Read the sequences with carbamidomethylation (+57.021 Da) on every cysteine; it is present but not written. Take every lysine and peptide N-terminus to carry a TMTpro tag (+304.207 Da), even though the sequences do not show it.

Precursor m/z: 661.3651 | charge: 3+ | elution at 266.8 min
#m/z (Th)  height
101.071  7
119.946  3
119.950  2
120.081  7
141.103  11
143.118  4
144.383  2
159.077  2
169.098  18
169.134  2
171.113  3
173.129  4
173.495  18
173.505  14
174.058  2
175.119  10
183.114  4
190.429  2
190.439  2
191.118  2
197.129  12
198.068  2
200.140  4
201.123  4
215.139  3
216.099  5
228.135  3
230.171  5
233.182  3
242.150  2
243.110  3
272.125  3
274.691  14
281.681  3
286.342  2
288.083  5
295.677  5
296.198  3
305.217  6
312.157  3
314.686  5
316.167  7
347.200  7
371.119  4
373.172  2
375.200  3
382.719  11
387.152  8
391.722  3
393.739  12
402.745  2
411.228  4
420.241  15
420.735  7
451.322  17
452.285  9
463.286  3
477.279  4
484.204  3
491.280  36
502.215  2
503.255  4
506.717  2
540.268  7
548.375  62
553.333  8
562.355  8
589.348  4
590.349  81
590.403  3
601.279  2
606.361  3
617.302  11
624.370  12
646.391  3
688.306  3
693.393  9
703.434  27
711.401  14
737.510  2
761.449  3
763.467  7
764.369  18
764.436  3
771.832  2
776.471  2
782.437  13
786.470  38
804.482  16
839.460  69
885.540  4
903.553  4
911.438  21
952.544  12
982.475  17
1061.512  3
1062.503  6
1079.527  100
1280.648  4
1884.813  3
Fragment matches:
- y1 +R, 175.119
- y3 +AE, 375.200
- y4 +Q, 503.255
- y5 +N, 617.302
- y6 +F, 764.369
- y7 +F, 911.438
- y8 +A, 982.475
- y9 +P, 1079.527
- y9++, 540.268
- b1 +D, 420.241
- b2 +A, 491.280
- b3 +V, 590.349
- b4 +I, 703.434
- b5 +T, 804.482
- b6 +V, 903.553
- y9-H2O, 1061.512
- y9-NH3, 1062.503
- b5-H2O, 786.470
- b6-H2O, 885.540
- a2, 463.286
- a3, 562.355
- PA-CO internal, 141.103
- AV-CO internal, 143.118
- PA internal, 169.098
- VP-CO internal, 169.134
- AV internal, 171.113
- TV-CO internal, 173.129
- TV-H2O internal, 183.114
- VP internal, 197.129
- TV internal, 201.123
- IT internal, 215.139
- NQ internal, 243.110
- PAF internal, 316.167
- immonium Q, 101.071
- immonium F, 120.081
- tag ion, 305.217
Proposed sequence: DAVITVPAFFNQAER
Chance of being right: 90%
Competing matches: none
PTMs: only the fixed ones
Calculated mass: 1981.0594 Da
Precursor error: +7.1 ppm
Intensity explained: 54%
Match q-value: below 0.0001
Source protein: Hypoxia up-regulated protein 1 (Hyou1, Q9JKR6)
Position in protein: 171-185
Species: Mus musculus
Residues whose order the peaks leave open: A13-E14

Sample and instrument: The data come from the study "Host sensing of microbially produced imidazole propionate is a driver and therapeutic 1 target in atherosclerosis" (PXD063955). This one is from Mus musculus. The study tests whether the microbial metabolite imidazole propionate (ImP) drives atherosclerosis through the imidazoline-1 receptor in myeloid cells. Mouse bone marrow-derived macrophages and embryonic fibroblasts were treated in vitro with or without ImP (10 µM), with or without the receptor antagonist AGN192403, for 3 h, then analysed by proteomics and phosphoproteomics. The protease here was trypsin. Peptides were fragmented with HCD and the spectra were recorded on Orbitrap Fusion.